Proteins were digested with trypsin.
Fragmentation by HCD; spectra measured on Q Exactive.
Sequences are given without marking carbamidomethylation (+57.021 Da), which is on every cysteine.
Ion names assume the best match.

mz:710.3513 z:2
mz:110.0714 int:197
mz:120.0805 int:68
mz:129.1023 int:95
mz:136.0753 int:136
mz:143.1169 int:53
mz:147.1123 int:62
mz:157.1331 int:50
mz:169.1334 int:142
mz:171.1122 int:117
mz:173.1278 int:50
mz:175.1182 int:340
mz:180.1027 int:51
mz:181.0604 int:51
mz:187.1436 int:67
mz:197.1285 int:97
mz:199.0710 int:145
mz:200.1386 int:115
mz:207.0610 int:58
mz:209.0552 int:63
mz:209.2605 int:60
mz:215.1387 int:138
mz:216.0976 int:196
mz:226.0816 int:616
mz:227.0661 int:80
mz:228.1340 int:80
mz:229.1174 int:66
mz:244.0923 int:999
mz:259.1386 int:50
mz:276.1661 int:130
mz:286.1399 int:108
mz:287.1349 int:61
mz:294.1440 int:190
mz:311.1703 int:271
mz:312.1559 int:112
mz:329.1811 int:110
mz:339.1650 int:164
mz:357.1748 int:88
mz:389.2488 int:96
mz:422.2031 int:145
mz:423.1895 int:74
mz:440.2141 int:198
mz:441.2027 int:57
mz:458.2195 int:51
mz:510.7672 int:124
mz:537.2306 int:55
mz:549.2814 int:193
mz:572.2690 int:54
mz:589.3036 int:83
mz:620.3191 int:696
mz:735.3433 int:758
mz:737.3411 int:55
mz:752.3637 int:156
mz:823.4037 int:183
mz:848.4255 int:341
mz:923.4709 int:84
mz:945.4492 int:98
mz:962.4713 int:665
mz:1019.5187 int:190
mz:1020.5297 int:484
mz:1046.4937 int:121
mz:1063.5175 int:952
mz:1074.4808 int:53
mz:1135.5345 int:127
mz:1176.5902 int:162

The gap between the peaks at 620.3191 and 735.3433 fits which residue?
The gap amounts to 115.0242; the matching residue is aspartate (D) at residue mass 115.0269.

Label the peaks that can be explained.
175.12 y1, 276.17 y2, 389.25 y3, 549.28 y4, 620.32 y5, 735.34 y6, 848.43 y7, 962.47 y8, 1063.52 y9, 1176.59 y10, 244.09 b2, 357.17 b3, 458.22 b4, 572.27 b5, 259.14 y2-NH3, 945.45 y8-NH3, 1046.49 y9-NH3, 226.08 b2-H2O, 227.07 b2-NH3, 339.17 b3-H2O, 440.21 b4-H2O, 441.20 b4-NH3, 216.10 a2, 329.18 a3, 187.14 IT-CO internal, 197.13 IT-H2O internal, 200.14 NI-CO internal, 215.14 IT internal, 228.13 NI internal, 229.12 LD internal

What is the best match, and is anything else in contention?
ENITNLDACITR
How sure: 99%

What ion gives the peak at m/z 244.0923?
The ion b2 gives the peak at m/z 244.0923; it corresponds to the first 2 residues (EN), charge 1+.

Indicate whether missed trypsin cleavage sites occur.
No missed cleavages.

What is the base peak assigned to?
mz=244.0923; ion=b2; description=the first 2 residues (EN), charge 1+